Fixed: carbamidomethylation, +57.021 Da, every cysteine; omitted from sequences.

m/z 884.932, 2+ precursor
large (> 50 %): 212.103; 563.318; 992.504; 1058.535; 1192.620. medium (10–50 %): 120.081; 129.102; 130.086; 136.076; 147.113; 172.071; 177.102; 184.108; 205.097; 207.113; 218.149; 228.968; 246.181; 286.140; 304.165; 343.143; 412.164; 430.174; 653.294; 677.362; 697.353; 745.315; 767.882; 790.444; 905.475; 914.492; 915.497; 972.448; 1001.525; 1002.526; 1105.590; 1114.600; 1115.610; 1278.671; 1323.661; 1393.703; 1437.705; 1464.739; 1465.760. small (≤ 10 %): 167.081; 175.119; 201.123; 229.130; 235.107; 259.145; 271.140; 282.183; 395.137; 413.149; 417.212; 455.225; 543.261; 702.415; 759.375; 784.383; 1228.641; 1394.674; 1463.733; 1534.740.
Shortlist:
  YAPNMSLSDINPGYVK | 0.99
Calculated mass: 1767.8502 Da; Share of listed intensity explained: 57%; Bonds covered: 12 of 15; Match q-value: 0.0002; Precursor neutral mass: 1767.849 Da; Order not shown by the fragments: Y1-A2, P12-Y14
Fragment ions:
129.102	y1-H2O
130.086	y1-NH3
136.076	Imm-Y
147.113	y1
184.108	internal-PN-CO
201.123	internal-SL
207.113	a2
212.103	internal-PN
235.107	b2
246.181	y2
304.165	a3
343.143	internal-PNM
417.212	internal-PGYV
430.174	internal-PNMS
543.261	internal-PNMSL
563.318	y5
677.362	y6
759.375	y14-NH3 2+
767.882	y14 2+
790.444	y7
905.475	y8
992.504	y9
1105.590	y10
1192.620	y11
1323.661	y12
1437.705	y13

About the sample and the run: Experimental condition: organism: Metallosphaera javensis and Candidatus Micrarchaeota ARM-1; material: whole cells; treatment: co-culture with symbiont ARM-1. The protein sample was treated with trypsin for digestion. The measurements used Orbitrap Exploris 480 as the mass spectrometer and HCD for fragmentation.